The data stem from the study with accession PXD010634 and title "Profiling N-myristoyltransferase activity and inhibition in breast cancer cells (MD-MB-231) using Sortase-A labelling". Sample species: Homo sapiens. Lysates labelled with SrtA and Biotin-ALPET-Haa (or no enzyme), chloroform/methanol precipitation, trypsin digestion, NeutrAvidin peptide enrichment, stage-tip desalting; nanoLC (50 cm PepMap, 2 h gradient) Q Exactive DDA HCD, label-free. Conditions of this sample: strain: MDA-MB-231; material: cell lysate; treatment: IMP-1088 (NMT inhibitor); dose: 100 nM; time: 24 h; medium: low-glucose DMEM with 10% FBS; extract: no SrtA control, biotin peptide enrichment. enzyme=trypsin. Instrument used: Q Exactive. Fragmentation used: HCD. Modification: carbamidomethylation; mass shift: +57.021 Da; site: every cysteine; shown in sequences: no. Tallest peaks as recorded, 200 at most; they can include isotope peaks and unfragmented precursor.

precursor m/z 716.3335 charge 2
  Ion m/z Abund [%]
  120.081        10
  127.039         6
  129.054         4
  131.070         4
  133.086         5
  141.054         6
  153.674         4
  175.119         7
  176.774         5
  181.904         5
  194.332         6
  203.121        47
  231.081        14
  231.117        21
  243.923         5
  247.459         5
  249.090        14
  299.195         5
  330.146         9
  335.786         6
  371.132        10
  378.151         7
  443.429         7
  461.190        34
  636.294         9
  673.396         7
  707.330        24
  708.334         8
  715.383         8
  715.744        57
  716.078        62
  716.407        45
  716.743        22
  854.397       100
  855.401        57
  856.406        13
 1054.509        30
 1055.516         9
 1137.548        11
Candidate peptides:
#1 MVM[+15.9949]TVFACLMGR | 0.98
Modifications: oxidation on M3
Molecular formula: C60H102N16O16S4
Calculated mass: 1430.6543 Da
Error: -1.3 ppm
Intensity explained: 58%
Bonds covered: 6 of 11
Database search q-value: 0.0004
Species: Homo sapiens
Precursor neutral mass: 1430.652 Da
Marked peaks: 120.08 [F immonium] | 175.12 [y1] | 203.12 [a2] | 231.08 [internal M[+15.9949]T-H2O] | 231.12 [b2] | 249.09 [internal M[+15.9949]T] | 378.15 [b3] | 461.19 [b4-H2O] | 636.29 [y5] | 707.33 [y6] | 708.33 [y6 isotope] | 854.40 [y7] | 855.40 [y7 isotope] | 856.41 [y7 2nd isotope] | 1054.51 [y9] | 1055.52 [y9 isotope] | 1137.55 [y10-CH4SO]